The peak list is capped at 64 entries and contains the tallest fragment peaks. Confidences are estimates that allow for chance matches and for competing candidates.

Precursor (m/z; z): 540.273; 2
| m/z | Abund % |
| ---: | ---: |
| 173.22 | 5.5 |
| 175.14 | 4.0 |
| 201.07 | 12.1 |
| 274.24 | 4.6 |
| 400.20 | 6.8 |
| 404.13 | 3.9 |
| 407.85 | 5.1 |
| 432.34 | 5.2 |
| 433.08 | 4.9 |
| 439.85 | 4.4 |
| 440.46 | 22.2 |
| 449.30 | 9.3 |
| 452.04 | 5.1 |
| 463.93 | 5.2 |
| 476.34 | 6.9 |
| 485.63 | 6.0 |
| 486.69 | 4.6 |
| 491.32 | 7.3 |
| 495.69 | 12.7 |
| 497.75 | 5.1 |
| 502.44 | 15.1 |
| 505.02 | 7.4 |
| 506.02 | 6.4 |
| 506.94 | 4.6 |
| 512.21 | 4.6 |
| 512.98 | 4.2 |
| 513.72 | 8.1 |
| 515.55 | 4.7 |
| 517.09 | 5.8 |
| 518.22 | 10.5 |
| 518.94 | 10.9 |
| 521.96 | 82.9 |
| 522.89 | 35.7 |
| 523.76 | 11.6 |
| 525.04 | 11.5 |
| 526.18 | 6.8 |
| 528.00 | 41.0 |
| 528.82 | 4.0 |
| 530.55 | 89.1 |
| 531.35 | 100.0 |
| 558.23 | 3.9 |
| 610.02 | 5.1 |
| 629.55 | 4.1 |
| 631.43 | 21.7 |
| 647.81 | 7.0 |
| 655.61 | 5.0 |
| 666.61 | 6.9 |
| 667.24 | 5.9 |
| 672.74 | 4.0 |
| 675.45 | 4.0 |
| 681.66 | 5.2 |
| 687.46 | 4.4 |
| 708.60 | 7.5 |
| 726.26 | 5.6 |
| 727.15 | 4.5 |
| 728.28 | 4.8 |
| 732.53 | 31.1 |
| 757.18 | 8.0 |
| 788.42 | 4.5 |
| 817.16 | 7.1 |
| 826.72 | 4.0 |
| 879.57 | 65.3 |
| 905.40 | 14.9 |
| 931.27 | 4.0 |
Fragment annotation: 175.14 y1, 274.24 y2, 502.44 y4, 631.43 y5, 732.53 y6, 879.57 y7, 440.46 y7²⁺, 201.07 b2, 449.30 b4, 905.40 b8, 675.45 b6-H2O, 788.42 b7-H2O, 173.22 a2, 531.35 precursor-H2O²⁺
Putative peptide: AEFTEDLVR - 99%
Elemental formula: C47H74N12O17
Monoisotopic mass: 1078.5295 Da
Intensity explained: 37%
Bonds covered: 6 of 8

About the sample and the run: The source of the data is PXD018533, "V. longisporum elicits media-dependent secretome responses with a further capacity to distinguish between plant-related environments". Taxonomy: Verticillium longisporum. Recorded for this sample: strain: Vl43; material: culture supernatant (exoproteome); medium: simulated xylem medium; time: 4 days in test medium after 4 days pre-culture. The digest was prepared with trypsin. Peptides were fragmented with CID and the spectra were recorded on LTQ Orbitrap Velos. The fragment scans are low resolution (about ±0.5 m/z).